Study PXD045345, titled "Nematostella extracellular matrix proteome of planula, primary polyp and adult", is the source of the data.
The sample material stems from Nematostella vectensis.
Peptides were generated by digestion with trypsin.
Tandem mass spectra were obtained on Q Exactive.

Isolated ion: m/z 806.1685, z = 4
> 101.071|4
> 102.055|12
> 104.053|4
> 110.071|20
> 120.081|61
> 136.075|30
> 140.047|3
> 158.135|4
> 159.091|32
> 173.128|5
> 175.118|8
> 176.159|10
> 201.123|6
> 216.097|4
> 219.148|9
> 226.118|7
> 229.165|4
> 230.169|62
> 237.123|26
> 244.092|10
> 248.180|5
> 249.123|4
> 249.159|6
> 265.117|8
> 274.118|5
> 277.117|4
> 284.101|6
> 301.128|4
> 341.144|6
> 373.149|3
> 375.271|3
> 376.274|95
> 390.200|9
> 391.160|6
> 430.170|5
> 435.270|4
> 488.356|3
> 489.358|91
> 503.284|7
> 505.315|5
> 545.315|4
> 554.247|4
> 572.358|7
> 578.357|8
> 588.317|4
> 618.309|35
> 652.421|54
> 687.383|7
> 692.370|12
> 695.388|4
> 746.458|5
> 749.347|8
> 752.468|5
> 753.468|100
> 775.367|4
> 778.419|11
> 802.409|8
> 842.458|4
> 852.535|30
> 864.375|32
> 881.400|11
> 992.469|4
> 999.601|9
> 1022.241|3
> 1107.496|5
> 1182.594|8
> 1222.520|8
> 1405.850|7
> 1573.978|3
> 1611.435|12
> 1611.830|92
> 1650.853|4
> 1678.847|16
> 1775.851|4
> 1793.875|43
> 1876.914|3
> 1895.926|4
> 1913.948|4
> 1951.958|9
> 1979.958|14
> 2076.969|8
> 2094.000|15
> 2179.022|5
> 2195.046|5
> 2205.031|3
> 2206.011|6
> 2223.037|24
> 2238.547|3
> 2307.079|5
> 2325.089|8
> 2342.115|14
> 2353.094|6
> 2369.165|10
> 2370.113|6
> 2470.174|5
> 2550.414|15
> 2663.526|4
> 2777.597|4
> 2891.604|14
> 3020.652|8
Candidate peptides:
- C(+57.02)IDMDK(+229.16)DDK(+229.16)VDWNEFVTYLK(+229.16): 0.99
Calculated monoisotopic mass: 3220.6393 Da | Backbone bonds with an ion: 14 of 19 | Protein match: EF-hand domain-containing protein (NEMVEDRAFT_v1g247152, A7SSK5) | Neutral mass: 3220.645 Da | Order not fixed by the main ion series: C1-I2, D3-K6, K9-V10
Matched peaks: 102.055 [immonium E] | 104.053 [immonium M] | 120.081 [immonium F] | 136.075 [immonium Y] | 159.091 [immonium W] | 173.128 [internal-VT-CO] | 201.123 [internal-VT] | 216.097 [internal-NE-CO] | 230.169 [whole tag] | 237.123 [internal-TY-CO] | 244.092 [internal-NE] | 249.123 [internal-EF-CO] | 265.117 [internal-TY] | 274.118 [b2] | 277.117 [internal-EF] | 301.128 [internal-WN] | 373.149 [internal-NEF-H2O] | 376.274 [y1] | 391.160 [internal-NEF] | 430.170 [internal-WNE] | 489.358 [y2] | 554.247 [b7 2+] | 572.358 [internal-DK(+229.16)V] | 588.317 [internal-DK(+229.16)D] | 652.421 [y3] | 687.383 [internal-DDK(+229.16)V] | 753.468 [y4] | 852.535 [y5] | 992.469 [b6] | 999.601 [y6] | 1107.496 [b7] | 1222.520 [b8] | 1650.853 [a10] | 1678.847 [b10] | 1775.851 [b11-H2O] | 1793.875 [b11] | 1951.958 [a12] | 1979.958 [b12] | 2076.969 [b13-NH3] | 2094.000 [b13] | 2195.046 [a14] | 2205.031 [b14-H2O] | 2206.011 [b14-NH3] | 2223.037 [b14] | 2342.115 [a15] | 2353.094 [b15-NH3] | 2370.113 [b15]